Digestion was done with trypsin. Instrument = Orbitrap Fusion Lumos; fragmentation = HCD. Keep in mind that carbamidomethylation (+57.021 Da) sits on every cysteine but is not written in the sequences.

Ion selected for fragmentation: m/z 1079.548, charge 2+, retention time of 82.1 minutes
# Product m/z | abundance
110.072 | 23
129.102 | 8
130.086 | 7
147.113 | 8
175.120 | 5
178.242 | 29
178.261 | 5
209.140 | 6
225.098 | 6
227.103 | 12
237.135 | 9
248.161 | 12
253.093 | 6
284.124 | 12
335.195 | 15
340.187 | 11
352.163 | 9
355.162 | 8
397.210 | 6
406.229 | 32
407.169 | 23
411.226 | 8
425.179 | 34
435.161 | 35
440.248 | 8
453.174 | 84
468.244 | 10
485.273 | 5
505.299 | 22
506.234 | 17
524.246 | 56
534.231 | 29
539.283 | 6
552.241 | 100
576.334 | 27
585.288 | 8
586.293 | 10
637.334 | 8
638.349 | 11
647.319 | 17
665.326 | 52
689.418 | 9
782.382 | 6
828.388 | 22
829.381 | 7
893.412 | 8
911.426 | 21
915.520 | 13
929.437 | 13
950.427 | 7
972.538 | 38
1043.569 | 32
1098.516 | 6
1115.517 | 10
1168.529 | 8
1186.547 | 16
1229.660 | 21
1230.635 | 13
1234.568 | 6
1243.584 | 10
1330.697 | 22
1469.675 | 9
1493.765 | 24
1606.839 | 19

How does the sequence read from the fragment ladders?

The precursor m/z of 1079.548 at charge 2+ translates to a neutral mass of 2157.081 Da.

From a start of water plus a proton (19.018), the y ions read from the C-terminal end:
y1 147.113: +128.095 = K
y2 248.161: +101.048 = T
y3 335.195: +87.034 = S
y4 406.229: +71.034 = A
y5 505.299: +99.070 = V
y6 576.334: +71.035 = A
y7 689.418: +113.084 = L/I
y9 915.520: +226.102 = a gap (could be E + P, in either order)
y10 972.538: +57.018 = G
y11 1043.569: +71.031 = A
y12 1229.660: +186.091 = W
y13 1330.697: +101.037 = T
y14 1493.765: +163.068 = Y
y15 1606.839: +113.074 = L/I
Last y -> MH+ (whole peptide): 551.25 = a gap (residues unknown)

The b ladder begins at 1.007 (a proton) and is read from the N-terminus:
b(n) 453.174: +452.167 = a gap (residues unknown)
b(n) 552.241: +99.067 = V
b(n) 665.326: +113.085 = L/I
b(n) 828.388: +163.062 = Y
b(n) 929.437: +101.049 = T
b(n) 1115.517: +186.080 = W
b(n) 1186.547: +71.030 = A
b(n) 1243.584: +57.037 = G
b(n) 1469.675: +226.091 = a gap (could be E + P, in either order)

So far the sequence reads [gap 452.167]VLYTWAG[gap 226.091]LAVASTK, with masses in place of the unread parts. Each L may be isoleucine.

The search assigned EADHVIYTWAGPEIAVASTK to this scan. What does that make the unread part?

- EADH: calculated 452.166, observed 452.167
- PE: calculated 226.095, observed 226.091
Peptide mass: 2157.074 Da (calculated).

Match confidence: confident
Explained peaks:
y1 147.113
y2 248.161
y3 335.195
y4 406.229
y5 505.299
y6 576.334
y7 689.418
y9 915.520
y10 972.538
y11 1043.569
y12 1229.660
y13 1330.697
y14 1493.765
y15 1606.839
b4 453.174
b5 552.241
b6 665.326
b7 828.388
b8 929.437
b9 1115.517
b10 1186.547
b11 1243.584
b13 1469.675
y1-H2O 129.102
y1-NH3 130.086
b4-H2O 435.161
b5-H2O 534.231
b6-H2O 647.319
b8-H2O 911.426
b10-H2O 1168.529
a4 425.179
a5 524.246
a6 637.334
internal-HV-CO 209.140
internal-DH-CO 225.098
internal-PE 227.103
internal-HV 237.135
internal-DH 253.093
internal-GPE 284.124
internal-PEI 340.187
internal-DHV 352.163
internal-AGPE 355.162
internal-GPEI 397.210
internal-PEIA 411.226
immonium H 110.072